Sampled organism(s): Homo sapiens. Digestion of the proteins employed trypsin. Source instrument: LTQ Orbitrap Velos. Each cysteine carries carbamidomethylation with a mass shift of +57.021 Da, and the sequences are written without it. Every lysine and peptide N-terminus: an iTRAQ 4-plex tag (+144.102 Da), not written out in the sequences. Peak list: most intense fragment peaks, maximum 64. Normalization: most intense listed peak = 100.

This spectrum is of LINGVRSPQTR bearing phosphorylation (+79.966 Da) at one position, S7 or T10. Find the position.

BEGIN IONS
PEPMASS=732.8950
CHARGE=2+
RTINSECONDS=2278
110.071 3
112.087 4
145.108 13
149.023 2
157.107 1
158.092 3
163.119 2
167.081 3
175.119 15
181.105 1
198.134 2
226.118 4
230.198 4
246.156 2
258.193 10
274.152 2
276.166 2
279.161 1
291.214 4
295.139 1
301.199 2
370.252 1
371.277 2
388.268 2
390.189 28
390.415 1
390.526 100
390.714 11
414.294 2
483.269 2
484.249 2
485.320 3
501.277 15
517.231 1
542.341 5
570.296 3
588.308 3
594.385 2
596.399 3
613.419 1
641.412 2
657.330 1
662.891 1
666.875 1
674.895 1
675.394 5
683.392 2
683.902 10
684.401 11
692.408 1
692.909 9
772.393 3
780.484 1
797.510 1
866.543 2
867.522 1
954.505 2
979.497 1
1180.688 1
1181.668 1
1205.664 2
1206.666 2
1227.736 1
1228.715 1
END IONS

Site = S7; peptide = LINGVRS[Phospho]PQTR. y2 at 276.166 and y4 at 501.277 will fit S7 but will not fit T10.

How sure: secure
Fragment assignments: y1 at 175.119, y2 at 276.166, y4 at 501.277, b1 at 258.193, b2 at 371.277, b3 at 485.320, b4 at 542.341, b5 at 641.412, b6 at 797.510, y1-H2O at 157.107, y1-NH3 at 158.092, y4-H2O at 483.269, y4-NH3 at 484.249, y5-H3PO4 at 570.296, b6-NH3 at 780.484, a1 at 230.198, a5 at 613.419, prec-H3PO4++ at 683.902, R-NH3 immonium at 112.087, tag ion at 145.108, prec-H3PO4++ 13C at 684.401